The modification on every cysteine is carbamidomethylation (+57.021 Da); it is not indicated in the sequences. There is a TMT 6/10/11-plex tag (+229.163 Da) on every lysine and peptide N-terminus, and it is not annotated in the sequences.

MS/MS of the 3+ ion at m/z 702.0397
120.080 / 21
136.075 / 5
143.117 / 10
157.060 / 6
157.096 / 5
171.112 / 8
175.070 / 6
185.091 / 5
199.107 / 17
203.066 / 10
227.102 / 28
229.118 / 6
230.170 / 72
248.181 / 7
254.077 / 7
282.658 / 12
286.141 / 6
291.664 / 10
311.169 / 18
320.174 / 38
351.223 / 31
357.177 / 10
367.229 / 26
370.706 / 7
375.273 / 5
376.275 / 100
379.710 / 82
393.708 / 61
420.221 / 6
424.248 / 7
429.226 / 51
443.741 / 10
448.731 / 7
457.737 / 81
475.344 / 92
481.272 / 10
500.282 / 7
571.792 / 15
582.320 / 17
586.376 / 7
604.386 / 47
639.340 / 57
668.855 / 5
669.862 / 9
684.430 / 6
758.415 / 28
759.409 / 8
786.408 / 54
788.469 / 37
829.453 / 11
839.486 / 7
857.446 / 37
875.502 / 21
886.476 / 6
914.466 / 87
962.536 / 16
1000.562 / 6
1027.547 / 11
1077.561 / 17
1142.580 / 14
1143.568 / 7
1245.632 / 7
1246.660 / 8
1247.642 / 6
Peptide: HGGTGFAGIDSSSPEVK
Probability: 0.99
Calculated mass: 2103.1002 Da; Precursor error: -1.4 ppm; Intensity explained: 86%; Backbone bonds with an ion: 16 of 16; Protein match: Poly(rC)-binding protein 1 (PCBP1, Q15365); Protein positions: 252-268; Precursor neutral mass: 2103.097 Da; Order not fixed by the main ion series: none
Marked peaks: y1+ = 376.275, y2+ = 475.344, b8+ = 914.466, b8++ = 457.737, tag ion = 230.170, b6++ = 393.708, b5+ = 639.340, b6+ = 786.408, b7++ = 429.226, y3+ = 604.386, b5++ = 320.174, b7+ = 857.446, y5+ = 788.469, y4++ = 351.223, internal-PE = 227.102, a6+ = 758.415, b1+ = 367.229, y6+ = 875.502, Imm-F = 120.080, b5-H2O++ = 311.169, internal-PE-CO = 199.107, y8+ = 1077.561, b4+ = 582.320, y7+ = 962.536, b10++ = 571.792, b10+ = 1142.580, b4-H2O++ = 282.658, b9+ = 1027.547, a7+ = 829.453, internal-GI-CO = 143.117, internal-AGID = 357.177, b3+ = 481.272, internal-DS = 203.066, b4++ = 291.664, internal-GI = 171.112, y3-H2O+ = 586.376, b8-H2O++ = 448.731, b2+ = 424.248, internal-SS = 175.070, internal-GID = 286.141, internal-SS-H2O = 157.060, a8+ = 886.476, b7-H2O++ = 420.221, internal-ID = 229.118, internal-SP = 185.091, internal-SP-CO = 157.096

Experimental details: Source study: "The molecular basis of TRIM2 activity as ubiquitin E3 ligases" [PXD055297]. Species listed for the study: Homo sapiens and Mus musculus. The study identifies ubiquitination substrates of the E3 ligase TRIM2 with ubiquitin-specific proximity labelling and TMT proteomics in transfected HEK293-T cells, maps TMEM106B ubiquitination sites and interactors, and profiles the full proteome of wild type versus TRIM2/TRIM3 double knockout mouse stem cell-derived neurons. Conditions of this sample: method: TMT isobaric labelling, high pH reversed-phase fractionation, nanoLC-MS/MS DDA; fraction: fraction 10. The proteins had been digested by trypsin. The fragments were produced by HCD.